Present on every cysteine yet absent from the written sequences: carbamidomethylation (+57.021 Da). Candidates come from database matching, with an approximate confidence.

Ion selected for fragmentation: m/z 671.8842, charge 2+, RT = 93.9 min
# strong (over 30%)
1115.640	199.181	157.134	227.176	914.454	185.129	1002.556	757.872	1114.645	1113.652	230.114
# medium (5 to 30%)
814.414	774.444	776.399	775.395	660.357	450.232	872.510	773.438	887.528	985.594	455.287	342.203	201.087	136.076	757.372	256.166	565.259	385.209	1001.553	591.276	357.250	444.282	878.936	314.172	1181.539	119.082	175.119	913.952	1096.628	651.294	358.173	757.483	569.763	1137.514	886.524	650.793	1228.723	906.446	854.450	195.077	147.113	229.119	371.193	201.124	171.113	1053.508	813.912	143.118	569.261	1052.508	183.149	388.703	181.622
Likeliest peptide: TQQLDALLEALK [probable]
Modified residues: none | Precursor mass error: +2.6 ppm | Intensity explained: 12% | Cleavages seen: 5 of 11 | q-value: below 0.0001 | Organism: Cricetulus griseus | Residues the ladder does not order: T1-Q2, A6-L11
Fragment matches:
m/z 1113.652: y10
m/z 230.114: b2
m/z 872.510: y8
m/z 985.594: y9
m/z 1096.628: y10-17
m/z 358.173: b3
m/z 757.483: y7
m/z 147.113: y1
m/z 569.261: b5-17
Probable co-eluting peptide: IILDLISESPIK/2 at m/z 670.91, with b2 227.176, y3 357.250, y4 444.282, b4 455.287, y6 660.357, y7 773.438, y8 886.524, y9 1001.553

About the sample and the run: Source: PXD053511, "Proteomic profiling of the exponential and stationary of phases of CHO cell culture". Material from Cricetulus griseus was analysed. Experimental condition: strain: CHO-K1GS (non-antibody producing); material: cell pellet; medium: CD FortiCHO with 4 mM L-glutamine; treatment: cycloheximide before harvest; dose: 100 µg/ml for 5 min; time: 96 h (exponential phase). The digesting enzyme was trypsin. MS2 spectra: HCD, acquired on Orbitrap Eclipse.